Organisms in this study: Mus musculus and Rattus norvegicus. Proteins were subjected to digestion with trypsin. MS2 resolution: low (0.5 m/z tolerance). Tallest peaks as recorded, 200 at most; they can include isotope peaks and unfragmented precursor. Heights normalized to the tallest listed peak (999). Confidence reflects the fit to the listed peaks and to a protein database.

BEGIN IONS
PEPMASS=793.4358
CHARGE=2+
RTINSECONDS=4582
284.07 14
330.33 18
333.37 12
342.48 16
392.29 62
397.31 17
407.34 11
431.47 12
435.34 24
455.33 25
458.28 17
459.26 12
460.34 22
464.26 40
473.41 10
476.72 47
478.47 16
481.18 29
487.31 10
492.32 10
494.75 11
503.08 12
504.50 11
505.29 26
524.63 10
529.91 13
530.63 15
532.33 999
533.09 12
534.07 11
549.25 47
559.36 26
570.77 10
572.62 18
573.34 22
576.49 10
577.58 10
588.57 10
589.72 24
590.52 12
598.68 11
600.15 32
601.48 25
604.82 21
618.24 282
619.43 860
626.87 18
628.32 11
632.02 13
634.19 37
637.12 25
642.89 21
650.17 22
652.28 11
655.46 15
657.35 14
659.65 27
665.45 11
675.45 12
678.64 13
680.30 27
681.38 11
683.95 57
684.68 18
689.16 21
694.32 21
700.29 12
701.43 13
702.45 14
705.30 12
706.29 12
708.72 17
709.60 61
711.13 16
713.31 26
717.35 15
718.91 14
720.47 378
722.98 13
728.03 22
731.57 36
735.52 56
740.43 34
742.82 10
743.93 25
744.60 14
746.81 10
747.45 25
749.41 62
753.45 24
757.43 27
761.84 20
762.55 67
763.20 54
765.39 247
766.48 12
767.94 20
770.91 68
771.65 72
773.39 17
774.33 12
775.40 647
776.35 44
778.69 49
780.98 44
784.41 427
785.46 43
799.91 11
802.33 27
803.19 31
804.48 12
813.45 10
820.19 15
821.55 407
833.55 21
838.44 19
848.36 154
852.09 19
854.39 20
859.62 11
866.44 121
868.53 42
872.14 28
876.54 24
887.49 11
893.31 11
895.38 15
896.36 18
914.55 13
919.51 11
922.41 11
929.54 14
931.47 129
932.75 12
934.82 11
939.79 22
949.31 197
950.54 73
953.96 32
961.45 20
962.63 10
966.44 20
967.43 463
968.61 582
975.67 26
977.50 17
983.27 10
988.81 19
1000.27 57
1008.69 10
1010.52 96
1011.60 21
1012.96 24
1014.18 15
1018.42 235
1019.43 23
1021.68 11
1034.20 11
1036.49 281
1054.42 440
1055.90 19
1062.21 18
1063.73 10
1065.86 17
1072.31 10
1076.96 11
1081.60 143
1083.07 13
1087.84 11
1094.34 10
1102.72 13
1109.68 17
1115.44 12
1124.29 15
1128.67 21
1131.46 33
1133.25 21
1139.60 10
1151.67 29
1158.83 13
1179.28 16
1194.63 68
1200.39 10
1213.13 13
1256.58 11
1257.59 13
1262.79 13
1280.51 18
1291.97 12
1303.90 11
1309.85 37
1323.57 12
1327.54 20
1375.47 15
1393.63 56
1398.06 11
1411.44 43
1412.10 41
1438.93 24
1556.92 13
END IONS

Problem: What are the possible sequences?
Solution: LYDLLFTTSPFLR
Assignment confidence: 99%
Could also be: nothing close

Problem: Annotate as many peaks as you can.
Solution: b3 at 392.29 | y3 at 435.34 | b4 at 505.29 | y4 at 532.33 | b5 at 618.24 | y5 at 619.43 | y6 at 720.47 | b6-18 at 747.45 | b6 at 765.39 | b6 M+1 at 766.48 | p-18^2 at 784.41 | y7 at 821.55 | b7-18 at 848.36 | b7 at 866.44 | b8-18 at 949.31 | b8 at 967.43 | y8 at 968.61 | b9-18 at 1036.49 | b9 at 1054.42 | y9 at 1081.60 | b10 at 1151.67 | y10 at 1194.63 | y11 at 1309.85 | b12-18 at 1393.63

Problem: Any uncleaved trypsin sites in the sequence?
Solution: Missed sites: 0.

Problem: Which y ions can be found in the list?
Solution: y3, y4, y5, y6, y7, y8, y9, y10 and y11.